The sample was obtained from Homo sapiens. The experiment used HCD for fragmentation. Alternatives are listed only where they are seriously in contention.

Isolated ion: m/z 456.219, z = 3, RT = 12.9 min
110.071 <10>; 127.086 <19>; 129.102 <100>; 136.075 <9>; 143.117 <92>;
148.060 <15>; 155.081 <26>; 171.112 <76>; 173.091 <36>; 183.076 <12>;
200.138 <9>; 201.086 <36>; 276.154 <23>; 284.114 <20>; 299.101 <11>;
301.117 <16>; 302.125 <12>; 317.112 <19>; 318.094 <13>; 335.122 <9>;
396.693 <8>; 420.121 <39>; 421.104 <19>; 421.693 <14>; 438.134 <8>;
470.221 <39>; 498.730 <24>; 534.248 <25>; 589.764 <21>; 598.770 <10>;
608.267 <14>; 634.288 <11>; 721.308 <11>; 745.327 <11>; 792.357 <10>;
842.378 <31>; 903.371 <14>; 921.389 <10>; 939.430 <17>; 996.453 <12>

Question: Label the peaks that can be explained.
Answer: y1+ +E = 148.060; y2+ +K = 276.154; y5+ +C(+57.02)TA = 608.267; y6+ +H = 745.327; y7+ +P = 842.378; y7++ = 421.693; y8+ +P = 939.430; y8++ = 470.221; y9+ +G = 996.453; y9++ = 498.730; y10++ +A = 534.248; y11++ +E = 598.770; y12++ +A = 634.288; b2+ +VA = 171.112; y11-H2O++ = 589.764; a2+ = 143.117; int. GP-CO = 127.086; int. GP = 155.081; int. TA = 173.091; int. AE-H2O = 183.076; int. AK = 200.138; int. AE = 201.086; immonium H = 110.071

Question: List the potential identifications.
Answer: VAEAGPPHC(+57.02)TAKE
Reliability: confident, 99%

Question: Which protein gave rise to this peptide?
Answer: Latent-transforming growth factor beta-binding protein 2 (LTBP2, Q14767), residues 1809 to 1821.

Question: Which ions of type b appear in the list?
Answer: b2.